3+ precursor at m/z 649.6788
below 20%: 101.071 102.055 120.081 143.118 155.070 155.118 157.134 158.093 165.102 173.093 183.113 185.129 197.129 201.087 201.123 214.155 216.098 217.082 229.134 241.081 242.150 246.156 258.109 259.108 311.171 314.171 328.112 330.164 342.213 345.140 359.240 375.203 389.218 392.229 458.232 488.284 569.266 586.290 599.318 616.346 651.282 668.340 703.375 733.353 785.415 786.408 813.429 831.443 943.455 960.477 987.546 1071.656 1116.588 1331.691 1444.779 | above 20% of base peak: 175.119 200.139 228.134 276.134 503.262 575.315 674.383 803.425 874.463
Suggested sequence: [+57.0215]-GIFQLSQELAEVSELAR [0.70]
Observed mass: 1946.015 Da
Labelled peaks: 101.071 is immonium Q, 102.055 is immonium E, 120.081 is immonium F, 157.134 is internal LA-CO, 158.093 is y1-NH3, 173.093 is internal AE-CO, 175.119 is y1, 183.113 is internal LS-H2O, 185.129 is internal LA, 200.139 is a2, 201.087 is internal AE, 201.123 is internal LS, 214.155 is internal QL-CO, 216.098 is internal SQ, 217.082 is internal SE, 228.134 is b2, 242.150 is internal QL, 246.156 is y2, 258.109 is internal QE, 276.134 is internal FQ, 314.171 is internal ELA, 330.164 is internal SEL, 342.213 is y3-NH3, 345.140 is internal SQE, 359.240 is y3, 375.203 is b3, 389.218 is internal IFQ, 488.284 is y4, 503.262 is b4, 575.315 is y5, 599.318 is b5-NH3, 616.346 is b5, 674.383 is y6, 703.375 is b6, 785.415 is y7-H2O, 803.425 is y7, 813.429 is b7-H2O, 831.443 is b7, 874.463 is y8, 943.455 is b8-NH3, 960.477 is b8, 987.546 is y9, 1116.588 is y10, 1331.691 is y12

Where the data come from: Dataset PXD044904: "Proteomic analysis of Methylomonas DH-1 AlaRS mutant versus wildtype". The sample was prepared from Methylomonas sp. Conditions of this sample: strain: DH-1; material: cells; medium: nitrate mineral salts medium with 20% methane. The protein sample was treated with trypsin for digestion. These are HCD spectra acquired on Q Exactive Plus.